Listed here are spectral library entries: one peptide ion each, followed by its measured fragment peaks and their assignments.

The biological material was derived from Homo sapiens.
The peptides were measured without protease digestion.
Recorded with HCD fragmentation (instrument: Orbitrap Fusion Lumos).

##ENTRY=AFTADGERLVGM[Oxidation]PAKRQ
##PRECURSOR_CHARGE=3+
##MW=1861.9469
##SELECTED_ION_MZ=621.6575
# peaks
1046.504,3
984.481,4
961.474,4 b9
948.484,3
914.462,4
897.453,4
896.463,3 y16(2+)
872.445,3
864.465,4 y16-64(2+)
842.438,4
828.423,4
827.916,3
822.929,100 y15(2+)
820.415,3
814.421,9 y15-17(2+)
813.921,4 y15-18(2+)
808.430,3
803.416,7 y7
792.915,3
790.930,64 y15-64(2+)
782.421,6
781.925,3
772.405,53 y14(2+)
764.392,6
763.894,3 y14-17(2+)
760.391,3
758.897,3
750.925,3
750.399,3
746.037,3
743.375,4
740.407,27 y14-64(2+)
739.421,4 y7-64
736.886,38 y13(2+)
728.376,5 y13-17(2+)
708.384,3
704.888,20 y13-64(2+)
684.004,5
683.671,3
679.373,37 y12(2+)
670.858,3 y12-17(2+)
660.325,4
647.374,19 y12-64(2+)
641.649,4
641.321,3
615.654,17 parent-18(3+)
613.828,5
609.976,3
600.658,7 parent-64(3+)+i
600.322,4 parent-64(3+)
599.363,24 y5
598.309,7 y16(3+)+i
597.979,6 y16(3+)
594.321,9
592.309,9
591.973,7
586.340,3 y10(2+)
565.800,3
548.955,18 y15(3+)
543.284,7
542.952,5
540.280,3
527.957,7
527.621,5
521.952,4
521.769,3 b10-18(2+)
515.272,3 y14(3+)
495.920,3
481.243,3 b9(2+)
453.585,3
453.248,3
373.188,6 b4-18
367.162,3
320.161,11 b3
312.167,3
302.150,11 b3-18
300.184,8 y5(2+)
276.134,3
249.123,3 int(FT)
229.118,3
226.119,4
221.128,3 int(FT-28)
219.113,30 b2
215.139,3
201.124,3
191.118,73 a2
187.144,3
187.108,3
173.092,5 int(TA)
171.077,5
155.082,5 int(TA-18)
152.057,5
147.113,3
145.097,5 int(TA-28)
136.076,4
136.062,5
129.102,21
127.087,5
120.081,33 Imm-F
110.071,3
Reliability: 99%

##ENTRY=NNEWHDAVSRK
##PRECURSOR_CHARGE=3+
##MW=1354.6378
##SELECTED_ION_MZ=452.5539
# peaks
824.379,7
812.439,15 y7
778.402,15
721.878,10
712.419,7
705.301,15
695.342,8
693.370,6
682.326,16
675.378,37 y6
664.343,6
658.355,7 y6-17
641.305,17
631.348,8
626.798,14
626.300,12
621.806,19 y10(2+)+i
621.306,15 y10(2+)
618.289,8
617.781,7
612.792,15 y10-17(2+)
606.331,12
604.280,8
584.282,9
581.230,32
577.275,23
564.283,17 y9(2+)
560.351,16 y5
555.279,16 y9-18(2+)
547.285,9
534.340,9
519.269,18
517.272,8
515.293,7
513.276,11
500.265,21 y8(2+)+i
499.764,20 y8(2+)
491.749,9
489.314,17 y4
466.201,6
441.203,14
436.218,11
435.530,12
435.199,10
429.718,6
427.199,24
421.525,6
421.256,12
414.225,7
412.193,12
406.722,40 y7(2+)
390.246,32 y3
361.185,6
356.713,19
355.124,8
351.736,9
349.151,9
338.194,9 y6(2+)
325.152,7
322.187,10
267.108,8
262.151,10
240.133,8
229.093,10 b2
226.154,6
226.118,11
224.102,8
218.149,8
217.082,13
215.139,10
212.103,6
212.066,8 b2-17
209.103,22
192.076,8
187.071,7
185.165,10
184.071,8
182.081,9
181.060,7
178.219,11
173.092,6
171.076,11
159.091,9 Imm-W
159.076,7
157.133,7
157.097,8
155.081,13
152.057,25
147.113,8 y1
143.118,10
141.102,7
136.075,17
136.062,11
130.086,8 y1-17
129.102,100 y1-18
129.097,7
127.086,14
120.080,16
112.050,27
110.071,41 Imm-H
Reliability: 99%

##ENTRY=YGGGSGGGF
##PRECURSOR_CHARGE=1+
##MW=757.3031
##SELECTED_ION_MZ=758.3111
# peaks
740.295,22 parent-18
722.284,19
595.247,37 y8
593.234,16 b8
577.236,17 y8-18
575.221,54 b8-18
565.239,19 a8
559.224,17
557.211,25
547.225,12
538.226,33 y7
536.211,15 b7
529.215,15
520.214,33 y7-18
518.199,69 b7-18
508.214,30 a7
502.203,16
500.189,36
491.188,20
490.207,17
481.205,27 y6
479.187,15 b6
473.178,14
463.194,22 y6-18
461.178,52 b6-18
451.194,39 a6
445.183,18
443.167,21
434.167,26
433.182,33
430.167,12
424.183,47 y5
422.167,20 b5
417.220,21
416.157,33
412.157,38
406.172,28 y5-18
404.156,50 b5-18
394.172,39 a5
387.129,27
377.145,47
376.161,43
373.147,28
365.194,24
359.135,40
355.136,75
349.151,17
347.135,30
338.109,18
337.150,56 y4
337.126,16
335.135,21 b4
330.108,15
327.203,13
320.124,12
319.140,28 y4-18
316.125,52
310.115,15
307.139,22 a4
302.114,25
298.115,67
290.113,38
281.088,24
280.129,41 y3
278.113,19 b3
271.103,15
262.085,12
259.104,100 int(GGGS)
253.093,17
245.092,16
242.114,24
241.093,52
237.134,16
233.092,22
226.119,20
223.108,62 y2
221.092,33 b2
214.082,14
202.082,30 int(GGS)
193.097,17 a2
187.071,13
186.124,13
185.092,12
184.072,19 int(GGS-18)
172.072,16 int(GGG)
171.076,51
169.097,12
166.086,48 y1
155.082,46
152.057,16
145.061,22
143.082,23
141.102,15
136.076,81 Imm-Y
129.102,65
127.087,51
120.081,28 Imm-F
115.086,13
112.050,12
110.071,18
Reliability: 99%

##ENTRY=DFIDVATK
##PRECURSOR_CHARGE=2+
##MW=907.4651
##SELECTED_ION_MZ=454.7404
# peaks
794.438,1
744.366,1
678.337,1
668.416,1
646.378,62 y6
628.368,3 y6-18
599.356,6
571.363,1
533.293,43 y5
515.282,3 y5-18
504.281,3
502.303,13
500.271,2
486.273,1
482.260,2
478.743,1
474.310,1
446.744,1
437.219,1
436.927,1
436.281,1
418.266,17 y4
411.212,2
407.229,3
405.636,2
405.250,6
401.205,1
400.255,2 y4-18
399.224,3 int(IDVA)
394.915,4
389.218,4
387.187,3 int(DVAT)
381.212,1
376.905,3
376.186,1 b3
369.176,2
361.223,1
330.183,2
328.187,6 int(IDV)
319.198,14 y3
310.176,5
300.181,5
292.166,2
286.140,4 int(DVA)
268.165,2
263.103,16 b2
256.165,2
251.655,5
248.161,15 y2
245.092,3 b2-18
243.639,2
235.108,100 a2
233.165,4
230.150,3 y2-18
229.118,3 int(ID)
218.081,1
217.097,6
215.103,3 int(DV)
213.124,11
211.144,1
209.092,3
197.129,1
195.113,2
190.086,2
188.103,4
188.071,2
187.108,2 int(DV-28)
183.149,2
181.097,2
175.087,7
173.092,1 int(AT)
172.076,1
171.113,1 int(VA)
166.087,1
165.103,1
149.024,1
147.113,5 y1
136.076,2
130.086,2 y1-17
130.065,1
129.102,6 y1-18
120.081,14 Imm-F
110.072,1
Reliability: 99%

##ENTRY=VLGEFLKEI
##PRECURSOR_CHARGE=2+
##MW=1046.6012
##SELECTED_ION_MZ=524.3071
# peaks
948.540,17 y8
929.581,4
916.516,5 b8
843.483,4
835.456,63 y7
834.480,7
829.490,6
817.444,11 y7-18
816.497,20
799.464,3
786.513,10
782.458,3
778.432,3 y6
769.481,6
757.316,3
727.389,3
715.427,3
713.258,3
704.361,29
688.405,3
687.410,4
686.349,5
685.390,7
673.425,3
669.430,5
649.392,10 y5
644.236,9
579.325,3
575.320,4
560.308,3
556.346,8
539.319,5
536.285,4
518.300,5 int(EFLK)
511.333,3
511.251,3
502.324,7 y4
465.246,4
447.223,19 int(LGEF)
443.205,3
426.235,4
423.197,5
419.228,8
414.178,3
396.225,8
389.238,25 y3
371.227,6 y3-18
368.230,4
351.203,4
334.140,32 int(GEF)
315.167,3
304.165,3
300.155,4 int(LGE)
290.172,5
283.140,20
272.160,3
270.181,5 b3
261.159,20
254.150,3
243.134,9 y2-18
242.186,12 a3
240.134,3
237.123,5
233.165,34
231.170,8
231.061,9
229.118,3
228.134,3
227.175,3
219.134,4
215.139,4
213.160,31 b2
212.103,8
205.097,4
203.139,14
203.066,7
201.124,6
200.139,3
199.181,5
197.128,3
192.102,3
188.070,5
187.108,4
187.072,3
185.165,100 a2
185.055,5
173.129,4
171.113,5
166.086,4
159.092,3
159.076,10
157.133,3
143.118,3
136.076,15
132.102,35 y1
131.081,7
129.102,29
120.081,40 Imm-F
118.086,10
110.071,5
Reliability: 99%

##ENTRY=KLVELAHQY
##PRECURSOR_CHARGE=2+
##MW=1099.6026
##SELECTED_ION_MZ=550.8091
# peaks
972.517,42 y8
969.463,4
955.490,8 y8-17
954.502,2 y8-18
859.432,71 y7
856.342,8
842.405,15 y7-17
841.422,3 y7-18
791.483,44 b7
774.461,3
773.468,2 b7-18
763.484,13 a7
760.363,26 y6
746.457,2
743.367,11
742.352,6 y6-18
716.375,2
709.310,3
696.369,3
680.416,4
678.357,19
663.385,8
654.419,15 b6
637.394,2 b6-17
635.389,4
631.320,18 y5
617.304,4
583.382,6 b5
579.289,8
567.327,3
555.388,2 a5
542.297,21 parent-17(2+)
541.803,3 parent-18(2+)
533.783,3
528.305,2
527.805,2
526.325,3
522.304,7
518.236,18 y4
501.210,3 y4-17
485.217,2
471.220,3
470.295,3 b4
469.278,12
468.256,2
460.272,26 b8(2+)
451.758,4 b8-17(2+)
451.228,6 int(ELAH)
450.245,5 int(LAHQ)
447.199,36 y3
446.275,8
433.220,2
428.674,18
419.669,2
413.238,4 int(VELA)
412.162,5
404.756,20
396.677,4
396.243,17 b7(2+)
387.731,2 b7-17(2+)
387.133,9
382.246,4
358.197,3
355.660,3
355.157,2
342.203,5 int(LVE)
341.255,9 b3
337.163,5 int(AHQ)
324.229,3 b3-17
323.245,5 b3-18
322.188,4 int(LAH)
313.260,3 a3
310.140,18 y2
293.113,24 y2-17
292.129,29 y2-18
285.135,3
266.125,10 int(HQ)
247.108,5
245.186,3
242.187,14 b2
240.098,2
229.118,3 int(VE)
227.103,3
225.160,8 b2-17
225.098,3
224.176,9 b2-18
214.192,4 a2
213.160,2 int(LV)
209.103,7 int(AH)
201.124,3 int(VE-28)
197.165,15
185.165,3 int(LV-28)
183.149,7
182.081,6 y1
165.055,2
136.076,10 Imm-Y
132.102,3
129.102,100
120.081,3
110.072,14 Imm-H
Reliability: 99%